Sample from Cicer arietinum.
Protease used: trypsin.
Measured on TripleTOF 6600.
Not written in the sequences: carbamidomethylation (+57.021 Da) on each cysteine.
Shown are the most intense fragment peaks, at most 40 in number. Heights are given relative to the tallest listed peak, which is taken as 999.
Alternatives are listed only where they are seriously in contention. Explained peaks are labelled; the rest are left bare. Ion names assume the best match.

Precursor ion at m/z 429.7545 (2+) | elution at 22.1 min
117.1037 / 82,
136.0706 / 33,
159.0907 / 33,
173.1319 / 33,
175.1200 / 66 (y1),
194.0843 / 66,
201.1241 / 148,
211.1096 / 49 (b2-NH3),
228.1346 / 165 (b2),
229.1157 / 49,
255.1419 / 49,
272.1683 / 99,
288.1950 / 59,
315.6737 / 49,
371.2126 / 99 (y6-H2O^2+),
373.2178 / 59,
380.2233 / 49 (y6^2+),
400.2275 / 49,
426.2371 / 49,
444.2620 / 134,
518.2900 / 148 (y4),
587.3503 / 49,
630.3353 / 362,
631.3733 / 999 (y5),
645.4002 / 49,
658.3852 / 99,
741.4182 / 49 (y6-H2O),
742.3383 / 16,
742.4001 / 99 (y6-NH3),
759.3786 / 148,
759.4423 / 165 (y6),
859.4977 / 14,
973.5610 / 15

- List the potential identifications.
  1. VQIETLR	0.85
2. VQLETLR	0.10
Leucine and isoleucine cannot be told apart here.

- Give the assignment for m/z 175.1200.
  m/z 175.1200 is y1: the last residue (R), charge 1+.

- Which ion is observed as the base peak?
  The peak at m/z 631.3733 comes from y5, that is, the last 5 residues (IETLR), charge 1+.

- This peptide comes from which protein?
  Golgin candidate 6 isoform X1 (LOC101505721, A0A1S2XGY2), residues 766 to 772 (shared; other genes: 1).

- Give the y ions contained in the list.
  y1, y4, y5 and y6.